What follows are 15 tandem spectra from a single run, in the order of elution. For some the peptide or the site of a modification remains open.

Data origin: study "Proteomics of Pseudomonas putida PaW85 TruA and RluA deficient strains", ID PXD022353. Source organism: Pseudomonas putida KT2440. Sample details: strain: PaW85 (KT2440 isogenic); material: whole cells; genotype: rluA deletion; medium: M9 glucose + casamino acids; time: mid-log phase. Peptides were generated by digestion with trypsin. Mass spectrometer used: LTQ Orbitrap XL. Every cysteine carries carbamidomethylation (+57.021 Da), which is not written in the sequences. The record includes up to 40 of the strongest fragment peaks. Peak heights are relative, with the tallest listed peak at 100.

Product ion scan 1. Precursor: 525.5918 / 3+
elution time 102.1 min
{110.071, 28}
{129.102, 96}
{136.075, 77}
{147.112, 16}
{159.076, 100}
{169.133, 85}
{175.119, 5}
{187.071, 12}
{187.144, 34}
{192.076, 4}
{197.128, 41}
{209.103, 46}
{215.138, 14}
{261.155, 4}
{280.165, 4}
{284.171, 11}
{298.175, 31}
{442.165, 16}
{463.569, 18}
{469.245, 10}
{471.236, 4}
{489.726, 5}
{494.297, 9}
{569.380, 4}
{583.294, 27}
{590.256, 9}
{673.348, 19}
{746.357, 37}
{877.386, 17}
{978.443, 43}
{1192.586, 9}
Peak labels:
imm(H) 110.071
y1-H2O 129.102
imm(Y) 136.075
y1 147.112
a2 159.076
int. PV-CO 169.133
b2 187.071
int. TL-CO 187.144
int. PV 197.128
int. TL 215.138
int. PVT-H2O 280.165
y2 284.171
int. PVT 298.175
y12³⁺ 463.569
y8²⁺ 489.726
y5 583.294
y6 746.357
y8 978.443
y10 1192.586
Leading candidate: DAPVTLTMYNGQHK, 99%
Error: -1.5 ppm
Taxon: Pseudomonas putida

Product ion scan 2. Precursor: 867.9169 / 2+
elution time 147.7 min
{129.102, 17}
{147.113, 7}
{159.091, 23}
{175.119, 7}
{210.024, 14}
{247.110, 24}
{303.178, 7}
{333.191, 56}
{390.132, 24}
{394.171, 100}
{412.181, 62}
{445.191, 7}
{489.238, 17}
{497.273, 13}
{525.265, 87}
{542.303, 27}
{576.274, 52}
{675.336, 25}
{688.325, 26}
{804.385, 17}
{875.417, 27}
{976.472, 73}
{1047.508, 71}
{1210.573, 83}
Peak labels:
y1 175.119
y2 303.178
b5-H2O 394.171
b5 412.181
y4 489.238
a6 497.273
b6 525.265
y5 576.274
y6 675.336
b7 688.325
y7 804.385
y8 875.417
y9 976.472
y10 1047.508
y11 1210.573
Leading candidate: Q(-nh3)GVSGLYATAEVSGEQR, 70%

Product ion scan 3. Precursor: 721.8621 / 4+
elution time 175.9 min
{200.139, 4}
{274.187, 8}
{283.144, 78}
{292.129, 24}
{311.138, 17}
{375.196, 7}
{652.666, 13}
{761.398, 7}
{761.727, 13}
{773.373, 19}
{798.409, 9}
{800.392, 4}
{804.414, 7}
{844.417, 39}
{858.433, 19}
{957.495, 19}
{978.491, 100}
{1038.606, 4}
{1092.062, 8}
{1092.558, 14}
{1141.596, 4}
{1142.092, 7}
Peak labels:
y2 274.187
a2 283.144
int. YQ 292.129
b2 311.138
y17³⁺ 652.666
y20³⁺ 761.398
y20³⁺ isotope 761.727
y14²⁺ 800.392
y22³⁺ 858.433
y17²⁺ 978.491
y19²⁺ 1092.062
y19²⁺ isotope 1092.558
y20²⁺ 1141.596
y20²⁺ isotope 1142.092
Leading candidate: FYYQVNIPMKDAAILANCPDREVR selected as M+1, 80%; or FYYQVN(deam)IPMKDAAILANCPDREVR, 5%
Deamidation and a 13C precursor both add about 1 Da.
Taxon: Pseudomonas putida

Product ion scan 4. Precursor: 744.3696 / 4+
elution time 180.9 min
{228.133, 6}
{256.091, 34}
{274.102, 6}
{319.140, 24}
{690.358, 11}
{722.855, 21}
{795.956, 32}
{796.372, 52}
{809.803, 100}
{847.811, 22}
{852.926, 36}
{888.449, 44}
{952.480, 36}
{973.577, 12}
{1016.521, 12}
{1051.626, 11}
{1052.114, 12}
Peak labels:
int. QV 228.133
b3-H2O 256.091
b3 274.102
y6 690.358
y13²⁺ 722.855
b9-H2O 796.372
y15²⁺ 852.926
y16²⁺ 888.449
y17²⁺ 952.480
y18²⁺ 1016.521
Leading candidate: DTGIGIAADQQQAIFGAFHQVDGTSNRR selected as M+1, 90%
Taxon: Pseudomonas putida

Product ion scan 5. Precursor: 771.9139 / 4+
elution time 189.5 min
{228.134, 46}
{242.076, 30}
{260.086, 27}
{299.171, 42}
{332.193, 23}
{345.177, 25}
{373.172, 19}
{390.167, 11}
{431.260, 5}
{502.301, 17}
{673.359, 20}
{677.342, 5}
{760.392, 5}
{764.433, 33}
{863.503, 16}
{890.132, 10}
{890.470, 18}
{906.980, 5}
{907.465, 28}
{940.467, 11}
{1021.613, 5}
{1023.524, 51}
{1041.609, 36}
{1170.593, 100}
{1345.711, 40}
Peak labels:
b2 228.134
b3 299.171
y11²⁺ 673.359
y6 760.392
y15²⁺ 906.980
y7 907.465
b19-NH3²⁺ 1023.524
y11 1345.711
Leading candidate: VQAVQQFGGNIKPEQLPVELFEEQAKR selected as M+2, 85%
Taxon: Pseudomonas putida

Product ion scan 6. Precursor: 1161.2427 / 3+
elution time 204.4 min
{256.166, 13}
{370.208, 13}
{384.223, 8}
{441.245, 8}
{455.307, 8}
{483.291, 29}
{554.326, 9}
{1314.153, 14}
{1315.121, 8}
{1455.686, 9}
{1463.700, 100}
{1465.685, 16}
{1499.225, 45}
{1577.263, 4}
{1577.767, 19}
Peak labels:
b3 256.166
b5 384.223
b6 483.291
b7 554.326
y24²⁺ 1314.153
y27²⁺ 1463.700
y28²⁺ 1499.225
y30²⁺ 1577.263
y30²⁺ isotope 1577.767
Leading candidate: LAAAGVAPSDGNVGFELLDKEQGLGTSQFMEATR selected as M+2, 25%; or LAAAGVAPSDGNVGFEILDKEQGLGTSQFMEATR selected as M+2, 25%; or LAAAGVAPSDGNIGFEILDKDQGLGTSQFMEATR selected as M+2, 10%

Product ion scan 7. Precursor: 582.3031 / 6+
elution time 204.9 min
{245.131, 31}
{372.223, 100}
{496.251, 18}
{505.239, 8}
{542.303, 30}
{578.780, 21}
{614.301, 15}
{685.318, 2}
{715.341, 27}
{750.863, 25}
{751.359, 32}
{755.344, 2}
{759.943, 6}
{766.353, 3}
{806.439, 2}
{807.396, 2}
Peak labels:
b5-NH3 496.251
y10²⁺ 505.239
y6 542.303
y11²⁺ 578.780
y12²⁺ 614.301
Leading candidate: RAVEGTEFSILNDAFKGPTLIAFSNEHPGAAAR selected as M+2, 45%; or RAVEGTEYSVLNDAFKGPTLIAFSNEHPGAAAR, 15%
The evidence is split between these peptides.

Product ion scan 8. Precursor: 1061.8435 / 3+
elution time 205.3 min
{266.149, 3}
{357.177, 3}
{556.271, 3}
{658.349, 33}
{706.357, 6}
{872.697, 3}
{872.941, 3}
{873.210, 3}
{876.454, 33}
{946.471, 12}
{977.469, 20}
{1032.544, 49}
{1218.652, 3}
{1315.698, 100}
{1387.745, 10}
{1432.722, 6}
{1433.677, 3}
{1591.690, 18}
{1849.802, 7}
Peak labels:
y4²⁺ 266.149
b10²⁺ 556.271
b16-H2O²⁺ 876.454
Leading candidate: GFTTGELYKNGFAINRGSYSSPDTSNIER selected as M+2, 20%; or QEVFIHAEKDQNNIVKHDETTFVGNDR, 5%
The evidence is split between these peptides.

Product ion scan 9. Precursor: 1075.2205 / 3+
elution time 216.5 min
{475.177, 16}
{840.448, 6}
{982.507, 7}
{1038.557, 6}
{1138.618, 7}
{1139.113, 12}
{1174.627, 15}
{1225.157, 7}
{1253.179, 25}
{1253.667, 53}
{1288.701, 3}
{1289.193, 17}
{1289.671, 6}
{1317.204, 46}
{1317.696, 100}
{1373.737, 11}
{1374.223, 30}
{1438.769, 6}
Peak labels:
b5 475.177
y15²⁺ 840.448
y19²⁺ 982.507
y22²⁺ 1139.113
y23²⁺ 1174.627
y24²⁺ 1225.157
y25²⁺ 1253.667
y26²⁺ 1289.193
y27²⁺ 1317.696
y28²⁺ 1374.223
Leading candidate: SDSNALGAGTASLLAAAAPWQPGRGDINLGN(deam)VR selected as M+2, 40%; or SDSNALGAGTASLLAAAAPWQPGRGDIN(deam)LGNVR selected as M+2, 40%; or SDSNALGAGTASLLAAAAPWQ(deam)PGRGDINLGNVR selected as M+2, 5%
Taxon: Pseudomonas putida

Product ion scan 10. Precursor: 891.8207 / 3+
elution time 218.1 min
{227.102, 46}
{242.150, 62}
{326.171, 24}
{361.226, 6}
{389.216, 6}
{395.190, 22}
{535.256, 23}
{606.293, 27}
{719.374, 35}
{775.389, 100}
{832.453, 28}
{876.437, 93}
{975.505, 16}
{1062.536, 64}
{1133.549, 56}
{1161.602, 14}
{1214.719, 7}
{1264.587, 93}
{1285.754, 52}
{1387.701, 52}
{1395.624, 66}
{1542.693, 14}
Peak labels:
int. PE 227.102
int. AIG 242.150
int. PEV 326.171
y7 775.389
y8 876.437
y9 975.505
y10 1062.536
y11 1161.602
b12 1214.719
b13 1285.754
y13 1387.701
Leading candidate: LGVAIGDKLTFVAPEVSVTPAGMFPR selected as M+1, 90%
Taxon: Pseudomonas putida

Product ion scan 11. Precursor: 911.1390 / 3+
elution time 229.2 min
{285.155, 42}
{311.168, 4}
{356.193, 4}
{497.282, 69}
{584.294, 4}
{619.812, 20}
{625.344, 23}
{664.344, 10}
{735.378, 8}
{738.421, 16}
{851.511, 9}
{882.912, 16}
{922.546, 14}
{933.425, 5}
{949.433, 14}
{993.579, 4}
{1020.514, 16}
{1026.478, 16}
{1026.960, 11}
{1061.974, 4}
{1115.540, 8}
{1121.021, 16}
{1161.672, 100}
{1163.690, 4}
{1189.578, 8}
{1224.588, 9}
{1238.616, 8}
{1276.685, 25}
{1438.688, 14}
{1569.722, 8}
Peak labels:
y5 497.282
b11²⁺ 584.294
b12²⁺ 619.812
y6 625.344
b6 664.344
b7 735.378
y7 738.421
y8 851.511
y9 922.546
y10 993.579
b10 1020.514
y12 1161.672
b12 1238.616
b14 1438.688
b15 1569.722
Leading candidate: DHLQAVALDGFAAEMPAAALLQPGPAR selected as M+1, 99%
Taxon: Pseudomonas putida

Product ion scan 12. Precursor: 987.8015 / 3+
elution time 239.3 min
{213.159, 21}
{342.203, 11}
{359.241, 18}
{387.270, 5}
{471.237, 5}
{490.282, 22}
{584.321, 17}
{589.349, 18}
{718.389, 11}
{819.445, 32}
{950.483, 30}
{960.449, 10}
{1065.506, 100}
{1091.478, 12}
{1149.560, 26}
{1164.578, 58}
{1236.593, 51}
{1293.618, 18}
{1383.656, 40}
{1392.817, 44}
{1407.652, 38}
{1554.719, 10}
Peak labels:
b2 213.159
b3 342.203
y3 359.241
y4 490.282
y5 589.349
y6 718.389
y7 819.445
y8 950.483
b9 960.449
y9 1065.506
b10 1091.478
y10 1164.578
y11 1293.618
y12 1407.652
y13 1554.719
Leading candidate: LVEAQSNM(ox)AMLTTFNEVDMTEVMALR selected as M+1, 85%; or LVEAQSNMAM(ox)LTTFNEVDMTEVMALR selected as M+1, 15%
Same sequence; the site is what is uncertain.
Taxon: Pseudomonas putida

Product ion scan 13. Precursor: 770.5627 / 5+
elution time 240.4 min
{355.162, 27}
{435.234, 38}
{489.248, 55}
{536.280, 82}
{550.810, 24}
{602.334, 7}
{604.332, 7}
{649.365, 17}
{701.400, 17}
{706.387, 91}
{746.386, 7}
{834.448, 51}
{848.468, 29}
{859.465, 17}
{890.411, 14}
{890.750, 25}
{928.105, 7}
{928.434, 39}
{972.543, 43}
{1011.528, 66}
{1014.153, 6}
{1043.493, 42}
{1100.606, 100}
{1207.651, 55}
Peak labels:
int. PEQ 355.162
y3 435.234
y4 536.280
y5 649.365
y6 706.387
y7 834.448
y21³⁺ 890.411
y21³⁺ isotope 890.750
y22³⁺ 928.105
y22³⁺ isotope 928.434
Leading candidate: MSPEQFSSAVLDWYDEHGRHDLPWQQGITPYR selected as M+3, 60%

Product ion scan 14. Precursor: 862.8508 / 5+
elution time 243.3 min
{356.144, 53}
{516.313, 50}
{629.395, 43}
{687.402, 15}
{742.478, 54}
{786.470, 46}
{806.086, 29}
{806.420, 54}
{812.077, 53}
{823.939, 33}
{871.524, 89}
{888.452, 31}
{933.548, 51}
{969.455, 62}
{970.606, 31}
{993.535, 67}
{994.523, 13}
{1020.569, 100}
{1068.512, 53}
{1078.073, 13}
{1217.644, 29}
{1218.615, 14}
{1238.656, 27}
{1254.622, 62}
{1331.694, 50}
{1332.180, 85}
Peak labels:
int. EPE 356.144
y6 687.402
y7 786.470
b22³⁺ 812.077
y15²⁺ 823.939
y16²⁺ 888.452
y8 933.548
y9 1020.569
b22²⁺ 1217.644
b24²⁺ 1331.694
Leading candidate: LKELQAMLGHSVQLHSIGEFSQVEPEETGLSFVENAILK selected as M+2, 55%

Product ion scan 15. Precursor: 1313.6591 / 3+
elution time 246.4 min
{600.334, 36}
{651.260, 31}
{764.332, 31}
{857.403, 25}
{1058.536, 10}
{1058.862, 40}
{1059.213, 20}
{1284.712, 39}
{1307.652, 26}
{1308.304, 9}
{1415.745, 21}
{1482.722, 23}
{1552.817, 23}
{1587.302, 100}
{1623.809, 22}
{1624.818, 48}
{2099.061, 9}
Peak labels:
y6 600.334
b6 651.260
b7 764.332
y12 1284.712
y13 1415.745
b27-H2O²⁺ 1482.722
y14 1552.817
y29²⁺ 1587.302
y15 1623.809
b15 1624.818
Leading candidate: AYEDTALPIGHNQTISQPFMVAHMSELLLEAGPLDK selected as M+2, 60%